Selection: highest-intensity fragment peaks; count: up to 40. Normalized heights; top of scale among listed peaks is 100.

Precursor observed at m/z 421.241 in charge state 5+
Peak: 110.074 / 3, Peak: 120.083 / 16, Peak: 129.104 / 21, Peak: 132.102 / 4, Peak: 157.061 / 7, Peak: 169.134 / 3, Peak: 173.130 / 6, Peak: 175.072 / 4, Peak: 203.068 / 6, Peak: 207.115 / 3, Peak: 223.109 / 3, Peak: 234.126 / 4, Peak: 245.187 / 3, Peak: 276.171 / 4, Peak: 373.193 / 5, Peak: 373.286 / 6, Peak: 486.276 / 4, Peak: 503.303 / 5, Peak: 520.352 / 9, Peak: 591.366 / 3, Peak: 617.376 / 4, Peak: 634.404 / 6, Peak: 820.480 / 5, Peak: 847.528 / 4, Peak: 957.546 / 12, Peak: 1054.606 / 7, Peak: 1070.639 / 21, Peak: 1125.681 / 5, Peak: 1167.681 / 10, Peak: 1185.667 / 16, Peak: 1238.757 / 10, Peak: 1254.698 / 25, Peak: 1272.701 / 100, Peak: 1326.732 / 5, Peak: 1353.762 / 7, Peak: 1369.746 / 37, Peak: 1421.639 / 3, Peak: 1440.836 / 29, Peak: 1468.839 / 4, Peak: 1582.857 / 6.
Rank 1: SDLHAHKLRVDPVNFKLL
Est. probability: 90%
Explained intensity: 56%; Bonds covered: 8 of 17; Measured neutral mass: 2101.169 Da
Assigned peaks: y1 +L at 132.102; y2 +L at 245.187; y3 +K at 373.286; y4 +F at 520.352; y5 +N at 634.404; b2 +SD at 203.068; b11 at 1272.701; b12 +P at 1369.746; b13 +V at 1468.839; b14 +N at 1582.857; y5-NH3 at 617.376; b11-H2O at 1254.698; a2 at 175.072; internal FK at 276.171; internal NFKL at 503.303; immonium H at 110.074; immonium F at 120.083

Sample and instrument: Sample source (organism): Ictidomys tridecemlineatus. Proteolytic digestion was not part of the sample preparation. Tandem mass spectra were obtained on Xevo G2-S QTof.